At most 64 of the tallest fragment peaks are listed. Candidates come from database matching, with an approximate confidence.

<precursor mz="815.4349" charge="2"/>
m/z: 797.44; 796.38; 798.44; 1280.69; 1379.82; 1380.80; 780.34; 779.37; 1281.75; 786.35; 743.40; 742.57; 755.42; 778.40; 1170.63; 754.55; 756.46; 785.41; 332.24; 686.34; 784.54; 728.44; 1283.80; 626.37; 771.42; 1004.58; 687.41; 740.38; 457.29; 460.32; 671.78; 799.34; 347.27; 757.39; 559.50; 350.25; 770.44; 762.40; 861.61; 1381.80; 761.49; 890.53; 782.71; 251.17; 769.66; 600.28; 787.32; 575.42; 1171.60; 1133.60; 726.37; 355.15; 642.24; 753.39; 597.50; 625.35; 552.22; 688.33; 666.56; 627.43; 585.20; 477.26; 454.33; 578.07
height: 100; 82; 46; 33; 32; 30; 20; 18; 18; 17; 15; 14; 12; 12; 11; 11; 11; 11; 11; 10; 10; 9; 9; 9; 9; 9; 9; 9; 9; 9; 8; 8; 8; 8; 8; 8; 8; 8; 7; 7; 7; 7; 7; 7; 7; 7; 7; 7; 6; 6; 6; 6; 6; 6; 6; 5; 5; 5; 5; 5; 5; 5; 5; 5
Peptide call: HLVFENSVEDILSK
Probability: 90%
Other candidates: none
Chemical formula: C73H116N18O24
Monoisotopic mass: 1628.8410 Da
Error: +8.7 ppm
Share of listed intensity explained: 29%
Backbone bonds with an ion: 9 of 13
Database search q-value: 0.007
Protein match: Thrombospondin-2 (THBS2, P35442)
Location: 210-223
Order not shown by the fragments: H1-L2, S7-E9, L12-S13
Peak labels:
| m/z | ion |
|---|---|
| 251.17 | b2+ |
| 332.24 | b3-H2O+ |
| 347.27 | y3+ |
| 350.25 | b3+ |
| 460.32 | y4+ |
| 575.42 | y5+ |
| 626.37 | b5+ |
| 740.38 | b6+ |
| 742.57 | b13++ |
| 890.53 | y8+ |
| 1004.58 | y9+ |
| 1133.60 | y10+ |
| 1170.63 | b10+ |
| 1171.60 | b10+ isotope |
| 1280.69 | y11+ |
| 1281.75 | y11+ isotope |
| 1283.80 | b11+ |
| 1379.82 | y12+ |
| 1380.80 | y12+ isotope |

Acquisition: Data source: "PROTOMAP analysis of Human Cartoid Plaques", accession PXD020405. Origin (species): Homo sapiens. Proteins were cut into peptides with trypsin. MS2 fragmentation method: CID. Fragment tolerance: 0.5 m/z.